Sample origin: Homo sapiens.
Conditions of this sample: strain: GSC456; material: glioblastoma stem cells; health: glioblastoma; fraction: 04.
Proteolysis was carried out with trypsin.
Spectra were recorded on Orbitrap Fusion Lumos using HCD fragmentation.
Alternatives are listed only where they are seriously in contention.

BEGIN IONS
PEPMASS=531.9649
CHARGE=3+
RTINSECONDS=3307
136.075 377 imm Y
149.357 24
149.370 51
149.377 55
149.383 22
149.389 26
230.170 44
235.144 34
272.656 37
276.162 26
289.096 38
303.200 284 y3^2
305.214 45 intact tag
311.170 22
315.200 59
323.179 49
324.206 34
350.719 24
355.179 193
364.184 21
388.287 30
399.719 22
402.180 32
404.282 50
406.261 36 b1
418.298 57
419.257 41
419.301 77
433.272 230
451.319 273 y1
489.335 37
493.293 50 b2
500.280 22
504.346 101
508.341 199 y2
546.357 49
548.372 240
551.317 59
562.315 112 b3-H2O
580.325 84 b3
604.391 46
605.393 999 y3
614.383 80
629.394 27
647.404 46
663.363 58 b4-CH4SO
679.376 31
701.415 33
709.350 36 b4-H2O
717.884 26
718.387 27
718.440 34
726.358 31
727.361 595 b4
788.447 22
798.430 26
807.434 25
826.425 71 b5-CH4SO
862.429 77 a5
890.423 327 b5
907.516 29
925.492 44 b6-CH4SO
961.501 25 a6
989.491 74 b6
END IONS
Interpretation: [TMTpro]-TSSM[Oxidation]YVPGK[TMTpro]
Confidence: 99%
Formula: C58[13C]14H118N12[15N]4O21S
Theoretical neutral mass: 1592.8729 Da
Bond coverage: 8 of 8
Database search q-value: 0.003
Source protein: Prefoldin subunit 5 (PFDN5, Q99471)
Protein's organism: Homo sapiens
Precursor neutral mass: 1592.873 Da
Termini: one end was not made by the enzyme